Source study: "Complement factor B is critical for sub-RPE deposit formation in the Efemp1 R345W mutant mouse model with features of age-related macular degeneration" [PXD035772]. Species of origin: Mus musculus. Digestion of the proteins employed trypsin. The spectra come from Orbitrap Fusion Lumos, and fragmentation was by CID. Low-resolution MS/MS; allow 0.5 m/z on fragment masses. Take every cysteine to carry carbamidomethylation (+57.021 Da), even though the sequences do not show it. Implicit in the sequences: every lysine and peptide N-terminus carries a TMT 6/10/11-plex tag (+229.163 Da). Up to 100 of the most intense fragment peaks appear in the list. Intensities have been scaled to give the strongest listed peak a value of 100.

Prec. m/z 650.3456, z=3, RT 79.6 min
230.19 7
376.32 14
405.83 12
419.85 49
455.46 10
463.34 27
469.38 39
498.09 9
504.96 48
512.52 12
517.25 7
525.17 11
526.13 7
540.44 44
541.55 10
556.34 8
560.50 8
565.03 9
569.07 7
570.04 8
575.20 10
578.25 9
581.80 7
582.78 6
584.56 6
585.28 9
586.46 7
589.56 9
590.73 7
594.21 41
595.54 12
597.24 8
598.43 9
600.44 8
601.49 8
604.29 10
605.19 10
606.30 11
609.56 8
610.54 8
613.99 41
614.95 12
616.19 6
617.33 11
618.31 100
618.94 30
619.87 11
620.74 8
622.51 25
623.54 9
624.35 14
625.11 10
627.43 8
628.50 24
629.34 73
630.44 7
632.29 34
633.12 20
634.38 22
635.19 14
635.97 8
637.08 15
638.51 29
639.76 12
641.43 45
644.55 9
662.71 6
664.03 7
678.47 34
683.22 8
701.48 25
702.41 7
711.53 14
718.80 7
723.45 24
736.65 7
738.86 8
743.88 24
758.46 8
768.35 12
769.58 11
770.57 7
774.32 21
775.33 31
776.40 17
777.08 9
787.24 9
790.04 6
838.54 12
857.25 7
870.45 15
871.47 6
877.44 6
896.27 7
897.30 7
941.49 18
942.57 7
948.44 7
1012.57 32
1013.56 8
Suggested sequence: IETQHVAAM[Oxidation]EMSK - confident, 99%
Mods: oxidation on M9; Formula: C77[13C]8H143N19[15N]2O26S2; Calculated mass: 1948.0164 Da; Precursor error: -0.7 ppm; Share of listed intensity explained: 33%; Bonds covered: 9 of 12; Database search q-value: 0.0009; From protein: Hexokinase HKDC1 (Hkdc1, Q91W97); Species: Mus musculus; Measured neutral mass: 1948.015 Da
Peaks accounted for:
y1 +K 376.32
y2 +S 463.34
y3 +M 594.21
y4 +E 723.45
y5 +M[Oxidation] 870.45
y6 +A 941.49
y7 +A 1012.57
b4 701.48
b5 +H 838.54
b5++ 419.85
b6++ +V 469.38
b7++ +A 504.96
b8++ +A 540.44
b9++ +M[Oxidation] 613.99
b10++ +E 678.47
b11++ +M 743.88
precursor-H2O+++ 644.55
b4 13C 702.41
y5 13C 871.47
y6 13C 942.57
y7 13C 1013.56